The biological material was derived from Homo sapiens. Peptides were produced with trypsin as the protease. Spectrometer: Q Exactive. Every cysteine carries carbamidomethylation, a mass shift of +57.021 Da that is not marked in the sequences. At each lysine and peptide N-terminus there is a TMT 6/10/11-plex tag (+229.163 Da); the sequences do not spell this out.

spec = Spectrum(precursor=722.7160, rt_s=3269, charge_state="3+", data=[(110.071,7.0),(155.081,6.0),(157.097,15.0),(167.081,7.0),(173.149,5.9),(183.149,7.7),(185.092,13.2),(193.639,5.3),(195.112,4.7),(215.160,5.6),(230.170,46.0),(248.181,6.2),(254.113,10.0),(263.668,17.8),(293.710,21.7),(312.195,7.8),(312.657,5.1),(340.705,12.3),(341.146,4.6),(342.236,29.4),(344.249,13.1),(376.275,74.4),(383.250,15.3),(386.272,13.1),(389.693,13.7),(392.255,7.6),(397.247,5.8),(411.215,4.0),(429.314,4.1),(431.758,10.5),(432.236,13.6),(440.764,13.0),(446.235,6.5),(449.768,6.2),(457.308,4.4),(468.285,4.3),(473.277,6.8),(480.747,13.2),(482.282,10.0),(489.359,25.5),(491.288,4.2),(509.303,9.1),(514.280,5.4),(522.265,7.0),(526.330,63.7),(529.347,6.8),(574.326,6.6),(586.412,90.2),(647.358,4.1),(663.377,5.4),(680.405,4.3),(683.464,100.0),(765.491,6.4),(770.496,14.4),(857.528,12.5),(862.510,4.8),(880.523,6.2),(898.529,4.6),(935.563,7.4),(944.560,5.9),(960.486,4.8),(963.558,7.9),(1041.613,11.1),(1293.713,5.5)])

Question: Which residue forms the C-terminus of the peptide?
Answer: K = lysine.

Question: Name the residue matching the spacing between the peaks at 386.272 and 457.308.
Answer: Gap 71.036: alanine (A), residue mass 71.037.

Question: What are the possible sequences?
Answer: RAS[+79.9663]PGLSM[+15.9949]PSSSPPIK, 99%

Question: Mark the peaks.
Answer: int PG at 155.081; int PS-CO at 157.097; int PS-H2O at 167.081; int PS at 185.092; b_1(2+) at 193.639; int PP at 195.112; cleaved tag at 230.170; b_3-H3PO4(2+) at 263.668; y_3(2+) at 293.710; b_4-H3PO4(2+) at 312.195; b_3(2+) at 312.657; b_5-H3PO4(2+) at 340.705; y_4(2+) at 342.236; y_1 at 376.275; b_1 at 386.272; b_5(2+) at 389.693; b_6-H3PO4(2+) at 397.247; a_2 at 429.314; b_7-H3PO4(2+) at 440.764; b_6(2+) at 446.235; b_2 at 457.308; b_7-H2O(2+) at 480.747; y_2 at 489.359; b_8-H3PO4(2+) at 514.280; b_3-H3PO4 at 526.330; y_3 at 586.412; b_5-H3PO4 at 680.405; y_4 at 683.464; y_5 at 770.496; y_6 at 857.528; b_7-H3PO4 at 880.523; y_7 at 944.560; b_7-H2O at 960.486; y_8 at 1041.613

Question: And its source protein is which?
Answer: Krueppel-like factor 3 (KLF3, P57682), residues 90 to 105.